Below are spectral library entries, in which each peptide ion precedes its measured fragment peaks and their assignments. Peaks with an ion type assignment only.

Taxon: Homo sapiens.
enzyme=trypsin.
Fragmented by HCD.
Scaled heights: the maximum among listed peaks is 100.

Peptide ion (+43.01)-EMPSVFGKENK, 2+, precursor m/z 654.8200
102.055	18	imm(E)
104.053	25	imm(M)
120.081	18	imm(F)
129.102	40	y1-H2O
130.086	8	y1-NH3
145.061	21	a1
147.113	10	y1
157.097	10	int PS-CO
167.081	11	int PS-H2O
173.056	100	b1
185.092	19	int PS
186.123	10	int GK
261.155	11	y2
266.149	11	int PSV-H2O
284.159	10	int PSV
304.096	8	b2
333.193	6	int FGK
372.186	5	y3-H2O
503.270	21	y9^2
575.315	15	y5
616.346	6	int PSVFGK
722.383	26	y6
821.448	12	y7
908.484	13	y8
1005.538	25	y9
Confidence: 90%